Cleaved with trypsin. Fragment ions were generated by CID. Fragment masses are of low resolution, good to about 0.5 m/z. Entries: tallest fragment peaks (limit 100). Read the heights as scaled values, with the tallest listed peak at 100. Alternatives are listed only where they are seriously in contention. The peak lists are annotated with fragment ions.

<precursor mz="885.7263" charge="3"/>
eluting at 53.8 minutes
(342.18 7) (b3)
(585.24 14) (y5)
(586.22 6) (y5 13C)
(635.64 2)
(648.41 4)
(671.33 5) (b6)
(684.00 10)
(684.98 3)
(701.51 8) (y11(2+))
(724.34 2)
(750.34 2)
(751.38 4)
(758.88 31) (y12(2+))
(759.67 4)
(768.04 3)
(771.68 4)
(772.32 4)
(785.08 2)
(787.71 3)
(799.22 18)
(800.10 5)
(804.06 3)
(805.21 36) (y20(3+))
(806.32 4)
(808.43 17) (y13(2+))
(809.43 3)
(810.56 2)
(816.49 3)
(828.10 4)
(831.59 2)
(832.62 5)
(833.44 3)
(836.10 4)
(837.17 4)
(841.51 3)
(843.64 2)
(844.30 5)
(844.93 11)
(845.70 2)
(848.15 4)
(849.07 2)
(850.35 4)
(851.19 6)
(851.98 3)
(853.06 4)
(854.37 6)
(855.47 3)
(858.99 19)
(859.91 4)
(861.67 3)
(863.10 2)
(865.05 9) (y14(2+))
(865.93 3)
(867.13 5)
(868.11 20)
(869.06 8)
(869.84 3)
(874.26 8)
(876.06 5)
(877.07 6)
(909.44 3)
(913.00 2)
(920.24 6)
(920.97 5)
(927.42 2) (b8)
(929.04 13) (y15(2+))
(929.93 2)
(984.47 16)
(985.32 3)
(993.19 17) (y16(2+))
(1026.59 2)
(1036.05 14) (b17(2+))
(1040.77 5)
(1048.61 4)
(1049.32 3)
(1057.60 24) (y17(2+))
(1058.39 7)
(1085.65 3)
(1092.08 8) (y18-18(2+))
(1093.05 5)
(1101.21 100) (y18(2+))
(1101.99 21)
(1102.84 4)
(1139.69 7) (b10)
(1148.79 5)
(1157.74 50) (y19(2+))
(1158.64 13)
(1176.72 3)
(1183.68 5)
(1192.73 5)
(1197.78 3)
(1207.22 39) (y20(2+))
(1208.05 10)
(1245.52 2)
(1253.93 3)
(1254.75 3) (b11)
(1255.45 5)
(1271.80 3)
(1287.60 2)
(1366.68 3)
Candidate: LEVLSEQQLVDC(+57.02)DHEC(+57.02)DPSEPR
How sure: 0.99
Modifications: carbamidomethylation on C12 and carbamidomethylation on C16
Calculated mass: 2654.1588 Da
Error: -0.7 ppm
Intensity explained: 50%
Backbone bonds with an ion: 11 of 21
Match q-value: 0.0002